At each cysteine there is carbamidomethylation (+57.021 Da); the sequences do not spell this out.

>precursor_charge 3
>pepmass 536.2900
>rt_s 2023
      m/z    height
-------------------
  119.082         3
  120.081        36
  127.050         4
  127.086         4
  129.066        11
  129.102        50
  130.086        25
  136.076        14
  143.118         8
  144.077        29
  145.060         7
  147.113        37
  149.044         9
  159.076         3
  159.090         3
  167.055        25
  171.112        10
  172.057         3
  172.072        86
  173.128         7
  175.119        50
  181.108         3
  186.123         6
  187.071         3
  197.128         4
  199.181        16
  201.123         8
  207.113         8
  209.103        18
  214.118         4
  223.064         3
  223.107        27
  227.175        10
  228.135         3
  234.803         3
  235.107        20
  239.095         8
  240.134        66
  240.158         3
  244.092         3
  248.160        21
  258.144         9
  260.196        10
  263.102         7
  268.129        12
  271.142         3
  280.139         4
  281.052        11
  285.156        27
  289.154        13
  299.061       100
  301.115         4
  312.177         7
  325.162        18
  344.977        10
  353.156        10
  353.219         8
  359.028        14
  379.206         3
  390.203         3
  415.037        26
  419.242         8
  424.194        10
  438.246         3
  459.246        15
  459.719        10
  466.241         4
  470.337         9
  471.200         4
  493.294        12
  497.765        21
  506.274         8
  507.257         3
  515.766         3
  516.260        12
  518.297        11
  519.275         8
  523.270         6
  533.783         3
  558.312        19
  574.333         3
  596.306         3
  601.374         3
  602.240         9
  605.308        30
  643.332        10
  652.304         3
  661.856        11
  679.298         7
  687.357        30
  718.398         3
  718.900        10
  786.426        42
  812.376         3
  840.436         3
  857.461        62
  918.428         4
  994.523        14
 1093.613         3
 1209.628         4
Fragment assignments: 175.119 y1 +R, 312.177 y2 +H, 459.246 y3 +F, 558.312 y4 +V, 687.357 y5 +E, 786.426 y6 +V, 857.461 y7 +A, 994.523 y8 +H, 497.765 y8^2+, 605.308 y11^2+ +GSA, 661.856 y12^2+ +L, 718.398 y13^2+ +L, 172.072 b1 +[Carbamyl]-Q, 285.156 b2 +L, 840.436 y7-NH3, 268.129 b2-NH3, 596.306 b6-NH3, 144.077 a1, 240.134 int LGS-H2O, 258.144 int LGS, 280.139 int AHA, 353.156 int GSAH, 379.206 int AHAV, 120.081 imm(F)
Candidates:
1. [Carbamyl]-QLLGSAHAVEVFHR | highly likely
Modifications: carbamylation on the N-terminus; Error: +6.6 ppm; Explained intensity: 43%; Cleavages seen: 11 of 13; From protein: Spectrin alpha chain, erythrocytic 1 (SPTA1, P02549); Location: 1177-1190; Taxon: Homo sapiens; Stretches of unproven order: G4-A6

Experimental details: Taxonomy: Homo sapiens. Experimental condition: material: lung tissue; clinical group: lung squamous cell carcinoma tumor; method: label-free LC-MS/MS, Q Exactive, basic reversed-phase fractionation; fraction: bRPLC fraction 01. The proteins were cleaved with trypsin. The peptide ions were fragmented by HCD.